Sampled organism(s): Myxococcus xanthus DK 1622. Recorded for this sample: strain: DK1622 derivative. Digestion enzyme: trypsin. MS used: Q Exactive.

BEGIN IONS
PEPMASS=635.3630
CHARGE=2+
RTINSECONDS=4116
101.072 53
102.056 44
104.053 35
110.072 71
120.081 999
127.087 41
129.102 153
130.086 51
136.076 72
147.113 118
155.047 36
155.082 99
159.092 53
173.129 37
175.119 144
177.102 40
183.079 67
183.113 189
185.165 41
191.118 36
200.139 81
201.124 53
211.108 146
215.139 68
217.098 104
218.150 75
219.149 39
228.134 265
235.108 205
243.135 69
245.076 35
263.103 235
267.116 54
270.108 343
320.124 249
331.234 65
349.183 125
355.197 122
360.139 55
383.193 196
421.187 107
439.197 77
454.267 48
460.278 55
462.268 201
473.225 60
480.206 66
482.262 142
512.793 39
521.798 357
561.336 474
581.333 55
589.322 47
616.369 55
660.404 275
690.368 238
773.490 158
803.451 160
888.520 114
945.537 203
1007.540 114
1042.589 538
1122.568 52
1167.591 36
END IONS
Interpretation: LNPGDLVVLSSR
Reliability: 99%
Next best: none close
Elemental formula: C55H96N16O18
Calculated monoisotopic mass: 1268.7089 Da
Matched intensity: 45%
Cleavages seen: 9 of 11
Protein match: Ribonuclease J (rnj, Q1DC87)
Residues: 313-324
Species: Myxococcus xanthus
Residues the ladder does not order: L1-N2
What each peak is:
ion	m/z
y1	175.119
a2	200.139
b2-NH3	211.108
b2	228.134
int(PGD)	270.108
y3	349.183
int(PGDL)	383.193
y4	462.268
b5-NH3	480.206
int(PGDLV)	482.262
y10-H2O^2+	512.793
y10^2+	521.798
y5	561.336
int(PGDLVV)	581.333
y6	660.404
y7	773.490
y8	888.520
y9	945.537
y10	1042.589